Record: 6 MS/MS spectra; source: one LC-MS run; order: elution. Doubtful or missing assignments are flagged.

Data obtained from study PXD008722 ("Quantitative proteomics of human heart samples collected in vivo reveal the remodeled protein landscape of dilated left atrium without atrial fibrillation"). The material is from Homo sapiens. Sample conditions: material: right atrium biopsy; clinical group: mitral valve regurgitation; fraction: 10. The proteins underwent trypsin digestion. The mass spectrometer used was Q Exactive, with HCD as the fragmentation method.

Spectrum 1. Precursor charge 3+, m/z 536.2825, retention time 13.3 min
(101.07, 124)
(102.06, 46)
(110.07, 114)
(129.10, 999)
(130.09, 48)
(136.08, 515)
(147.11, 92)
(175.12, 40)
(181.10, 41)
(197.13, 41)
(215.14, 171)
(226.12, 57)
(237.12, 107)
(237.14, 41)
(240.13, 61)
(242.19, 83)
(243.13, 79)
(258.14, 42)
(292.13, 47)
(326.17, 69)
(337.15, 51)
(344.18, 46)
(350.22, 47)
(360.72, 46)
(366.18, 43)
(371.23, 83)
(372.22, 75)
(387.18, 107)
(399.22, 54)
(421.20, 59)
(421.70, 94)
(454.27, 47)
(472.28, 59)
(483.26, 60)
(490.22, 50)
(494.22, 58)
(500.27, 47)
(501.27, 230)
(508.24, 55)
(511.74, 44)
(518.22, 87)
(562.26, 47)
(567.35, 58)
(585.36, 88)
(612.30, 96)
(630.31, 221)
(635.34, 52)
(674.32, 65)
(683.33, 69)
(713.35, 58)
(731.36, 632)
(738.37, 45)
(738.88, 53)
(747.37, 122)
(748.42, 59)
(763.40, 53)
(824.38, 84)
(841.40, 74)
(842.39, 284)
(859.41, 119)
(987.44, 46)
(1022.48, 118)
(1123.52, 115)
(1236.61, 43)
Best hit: IKELTYQTEED[-18.0106]KK
Assignment confidence: very likely, 90%
What each peak is:
147.11 y(1)
372.22 y(3)
501.27 y(4)
630.31 y(5)
731.36 y(6)
366.18 y(6)++
859.41 y(7)
1022.48 y(8)
511.74 y(8)++
1123.52 y(9)
562.26 y(9)++
1236.61 y(10)
683.33 y(11)++
747.37 y(12)++
242.19 b(2)
371.23 b(3)
585.36 b(5)
748.42 b(6)
129.10 y(1)-H2O
130.09 y(1)-NH3
483.26 y(4)-H2O
612.30 y(5)-H2O
713.35 y(6)-H2O
841.40 y(7)-H2O
842.39 y(7)-NH3
421.20 y(7)-H2O++
421.70 y(7)-NH3++
674.32 y(11)-H2O++
738.37 y(12)-H2O++
567.35 b(5)-H2O
197.13 internal-LT-H2O
215.14 internal-LT
226.12 internal-D[-18.0106]K
240.13 internal-KE-H2O
243.13 internal-EL
258.14 internal-KE
292.13 internal-YQ
326.17 internal-ELT-H2O
344.18 internal-ELT
472.28 internal-KELT
494.22 internal-TYQT
101.07 immonium Q
102.06 immonium E
136.08 immonium Y

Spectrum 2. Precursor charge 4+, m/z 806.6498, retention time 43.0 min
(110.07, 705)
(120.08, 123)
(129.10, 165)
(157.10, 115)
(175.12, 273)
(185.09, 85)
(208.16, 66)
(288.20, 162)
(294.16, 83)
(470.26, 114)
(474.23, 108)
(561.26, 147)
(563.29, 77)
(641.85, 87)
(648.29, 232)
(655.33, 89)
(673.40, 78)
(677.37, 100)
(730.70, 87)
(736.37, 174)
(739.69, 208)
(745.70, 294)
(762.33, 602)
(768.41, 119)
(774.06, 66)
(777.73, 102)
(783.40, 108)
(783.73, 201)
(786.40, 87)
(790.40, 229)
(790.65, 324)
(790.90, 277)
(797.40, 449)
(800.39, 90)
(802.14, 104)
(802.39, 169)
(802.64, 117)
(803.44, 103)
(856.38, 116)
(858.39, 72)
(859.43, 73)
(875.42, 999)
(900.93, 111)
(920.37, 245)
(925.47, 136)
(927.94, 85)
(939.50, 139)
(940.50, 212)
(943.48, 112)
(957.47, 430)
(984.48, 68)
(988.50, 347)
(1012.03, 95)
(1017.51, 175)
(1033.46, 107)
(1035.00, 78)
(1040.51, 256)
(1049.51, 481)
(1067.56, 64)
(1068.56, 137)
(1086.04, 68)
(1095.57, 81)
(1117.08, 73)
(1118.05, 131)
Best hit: AREEAM[+15.9949]TDLPAGDRLTGIPSHILNSSPSDR at M+1
Assignment confidence: very likely, 90%
What each peak is:
175.12 y(1)
474.23 y(4)
561.26 y(5)
648.29 y(6)
762.33 y(7)
875.42 y(8)
988.50 y(9)
563.29 y(10)++
655.33 y(12)++
790.90 y(15)++
1095.57 y(21)++
768.41 y(22)+++
920.37 b(8)
1033.46 b(9)
900.93 b(17)++
957.47 b(18)++
1049.51 b(20)++
1118.05 b(21)++
745.70 b(21)+++
783.40 b(22)+++
858.39 y(8)-NH3
856.38 b(8)-CH4SO
1040.51 b(20)-H2O++
790.40 p-CH4SO++++
802.14 p-NH3++++
157.10 internal-PS-CO
185.09 internal-PS
110.07 immonium H
783.73 b(22)+++ isotope
790.65 p-CH4SO++++ isotope

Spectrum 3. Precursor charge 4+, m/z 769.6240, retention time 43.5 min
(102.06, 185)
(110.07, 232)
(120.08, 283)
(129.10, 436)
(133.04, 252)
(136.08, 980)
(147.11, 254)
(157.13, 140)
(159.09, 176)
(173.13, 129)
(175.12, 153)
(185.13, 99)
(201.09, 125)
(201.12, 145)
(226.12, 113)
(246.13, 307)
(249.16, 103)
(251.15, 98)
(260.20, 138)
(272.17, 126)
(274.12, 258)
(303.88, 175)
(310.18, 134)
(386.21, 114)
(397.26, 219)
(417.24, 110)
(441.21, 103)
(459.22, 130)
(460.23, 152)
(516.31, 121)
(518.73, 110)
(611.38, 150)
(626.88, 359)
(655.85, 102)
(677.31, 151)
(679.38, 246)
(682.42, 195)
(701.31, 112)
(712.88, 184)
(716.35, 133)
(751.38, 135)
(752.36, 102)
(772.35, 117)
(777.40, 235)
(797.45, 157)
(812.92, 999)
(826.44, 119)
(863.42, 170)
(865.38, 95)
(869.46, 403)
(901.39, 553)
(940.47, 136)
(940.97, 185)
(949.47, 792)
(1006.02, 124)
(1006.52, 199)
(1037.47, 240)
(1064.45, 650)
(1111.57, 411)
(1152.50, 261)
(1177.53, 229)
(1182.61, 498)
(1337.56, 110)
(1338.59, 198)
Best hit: VDKNDEAEYIC[+57.0215]IAENKAGEQDATIHLK at M+1
Assignment confidence: near certain, 99%
What each peak is:
147.11 y(1)
260.20 y(2)
397.26 y(3)
611.38 y(5)
682.42 y(6)
797.45 y(7)
1111.57 y(10)
1182.61 y(11)
655.85 y(12)++
712.88 y(13)++
777.40 y(14)++
812.92 y(15)++
869.46 y(16)++
949.47 y(17)++
1006.02 y(18)++
701.31 b(6)
772.35 b(7)
901.39 b(8)
1064.45 b(9)
1177.53 b(10)
1337.56 b(11)
129.10 y(1)-H2O
940.47 y(17)-H2O++
940.97 y(17)-NH3++
157.13 internal-IA-CO
185.13 internal-IA
201.09 internal-EA
246.13 internal-IC[+57.0215]-CO
251.15 internal-IH
274.12 internal-IC[+57.0215]
102.06 immonium E
110.07 immonium H
133.04 immonium C(cam)
136.08 immonium Y
1006.52 y(18)++ isotope

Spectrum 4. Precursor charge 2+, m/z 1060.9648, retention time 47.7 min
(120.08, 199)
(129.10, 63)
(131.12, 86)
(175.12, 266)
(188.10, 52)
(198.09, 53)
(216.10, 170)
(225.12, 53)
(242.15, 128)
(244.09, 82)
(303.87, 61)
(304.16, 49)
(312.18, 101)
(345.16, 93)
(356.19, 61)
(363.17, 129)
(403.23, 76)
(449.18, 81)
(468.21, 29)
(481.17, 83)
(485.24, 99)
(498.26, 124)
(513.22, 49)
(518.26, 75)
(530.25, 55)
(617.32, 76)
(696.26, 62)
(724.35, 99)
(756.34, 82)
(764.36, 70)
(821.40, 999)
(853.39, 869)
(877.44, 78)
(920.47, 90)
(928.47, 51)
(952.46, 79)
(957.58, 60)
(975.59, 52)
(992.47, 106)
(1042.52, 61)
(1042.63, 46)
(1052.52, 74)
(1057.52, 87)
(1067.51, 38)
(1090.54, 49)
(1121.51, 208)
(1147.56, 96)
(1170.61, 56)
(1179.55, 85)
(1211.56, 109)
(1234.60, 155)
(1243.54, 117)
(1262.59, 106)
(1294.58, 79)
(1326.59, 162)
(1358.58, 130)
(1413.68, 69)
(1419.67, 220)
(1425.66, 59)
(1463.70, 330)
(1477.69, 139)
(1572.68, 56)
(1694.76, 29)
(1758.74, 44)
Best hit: NTFW[+31.9898]DVDGSM[+15.9949]VPPEWHR
Assignment confidence: likely, 75%
What each peak is:
175.12 y(1)
312.18 y(2)
498.26 y(3)
724.35 y(5)
821.40 y(6)
920.47 y(7)
1067.51 y(8)
1211.56 y(10)
1326.59 y(11)
1425.66 y(12)
1758.74 y(14)
216.10 b(2)
363.17 b(3)
696.26 b(5)
1090.54 y(9)-CH4SO
1147.56 y(10)-CH4SO
1262.59 y(11)-CH4SO
1694.76 y(14)-CH4SO
198.09 b(2)-H2O
345.16 b(3)-H2O
188.10 a(2)
481.17 internal-FW[+31.9898]D
120.08 immonium F

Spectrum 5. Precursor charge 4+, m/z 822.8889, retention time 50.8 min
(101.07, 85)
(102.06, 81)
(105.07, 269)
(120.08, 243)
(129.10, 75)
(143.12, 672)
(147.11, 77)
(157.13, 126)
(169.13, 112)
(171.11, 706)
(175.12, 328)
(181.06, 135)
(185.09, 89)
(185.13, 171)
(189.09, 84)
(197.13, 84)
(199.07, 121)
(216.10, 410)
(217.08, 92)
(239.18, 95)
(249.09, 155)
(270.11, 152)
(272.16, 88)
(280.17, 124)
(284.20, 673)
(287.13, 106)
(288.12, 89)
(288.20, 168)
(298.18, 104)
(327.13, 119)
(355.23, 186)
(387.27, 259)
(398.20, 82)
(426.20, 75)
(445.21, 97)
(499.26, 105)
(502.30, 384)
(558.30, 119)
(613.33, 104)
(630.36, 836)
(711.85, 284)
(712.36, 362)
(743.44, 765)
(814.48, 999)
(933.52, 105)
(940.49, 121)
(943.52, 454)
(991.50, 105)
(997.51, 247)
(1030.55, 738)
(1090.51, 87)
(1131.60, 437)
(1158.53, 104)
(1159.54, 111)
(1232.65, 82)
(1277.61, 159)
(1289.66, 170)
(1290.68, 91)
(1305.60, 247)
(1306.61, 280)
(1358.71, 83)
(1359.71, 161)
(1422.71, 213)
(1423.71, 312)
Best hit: AVLASM[+15.9949]DNENMHTPDIGGQGTTSEAIQDVIR at M+2
Assignment confidence: toss-up, 45%
Alternative assignments: AVLASMDNENM[+15.9949]HTPDIGGQGTTSEAIQDVIR at M+2 (toss-up, 45%)
These differ only in where the modification sits.
What each peak is, taking the likeliest candidate:
175.12 y(1)
288.20 y(2)
387.27 y(3)
502.30 y(4)
630.36 y(5)
743.44 y(6)
814.48 y(7)
943.52 y(8)
1030.55 y(9)
1131.60 y(10)
1232.65 y(11)
1289.66 y(12)
171.11 b(2)
284.20 b(3)
355.23 b(4)
613.33 y(5)-NH3
143.12 a(2)
157.13 internal-LA-CO
185.13 internal-LA
189.09 internal-TS
199.07 internal-SE-H2O
217.08 internal-SE
270.11 internal-SEA-H2O
272.16 internal-LAS
287.13 internal-QGT
288.12 internal-SEA
101.07 immonium Q
102.06 immonium E

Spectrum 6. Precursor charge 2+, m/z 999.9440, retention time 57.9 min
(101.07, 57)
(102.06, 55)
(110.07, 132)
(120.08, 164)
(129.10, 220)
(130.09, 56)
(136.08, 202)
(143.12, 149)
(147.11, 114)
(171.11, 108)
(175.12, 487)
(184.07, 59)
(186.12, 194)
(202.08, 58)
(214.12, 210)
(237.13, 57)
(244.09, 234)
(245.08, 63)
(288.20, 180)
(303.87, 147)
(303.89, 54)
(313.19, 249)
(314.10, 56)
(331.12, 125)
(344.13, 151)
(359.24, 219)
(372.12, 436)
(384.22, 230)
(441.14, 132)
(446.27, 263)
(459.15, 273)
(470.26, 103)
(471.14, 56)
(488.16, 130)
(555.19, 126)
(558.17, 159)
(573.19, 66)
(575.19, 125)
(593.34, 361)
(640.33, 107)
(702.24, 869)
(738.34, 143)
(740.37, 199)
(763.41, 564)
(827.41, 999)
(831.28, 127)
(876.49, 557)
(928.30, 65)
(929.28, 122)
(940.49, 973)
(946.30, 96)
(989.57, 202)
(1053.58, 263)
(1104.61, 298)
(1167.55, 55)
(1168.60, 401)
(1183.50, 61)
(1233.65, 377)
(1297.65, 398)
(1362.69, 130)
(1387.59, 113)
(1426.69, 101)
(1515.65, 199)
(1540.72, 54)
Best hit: C[+39.9949]DLSNEEDILSM[+15.9949]FSAIR
Assignment confidence: likely, 70%
What each peak is:
175.12 y(1)
288.20 y(2)
359.24 y(3)
446.27 y(4)
593.34 y(5)
740.37 y(6)
827.41 y(7)
940.49 y(8)
1053.58 y(9)
1168.60 y(10)
1297.65 y(11)
1426.69 y(12)
1540.72 y(13)
372.12 b(3)
459.15 b(4)
573.19 b(5)
702.24 b(6)
831.28 b(7)
946.30 b(8)
763.41 y(7)-CH4SO
876.49 y(8)-CH4SO
989.57 y(9)-CH4SO
1104.61 y(10)-CH4SO
1233.65 y(11)-CH4SO
1362.69 y(12)-CH4SO
441.14 b(4)-H2O
555.19 b(5)-H2O
928.30 b(8)-H2O
929.28 b(8)-NH3
344.13 a(3)
184.07 internal-SN-H2O
202.08 internal-SN
244.09 internal-NE
245.08 internal-ED
331.12 internal-SNE
488.16 internal-NEED
102.06 immonium E
120.08 immonium F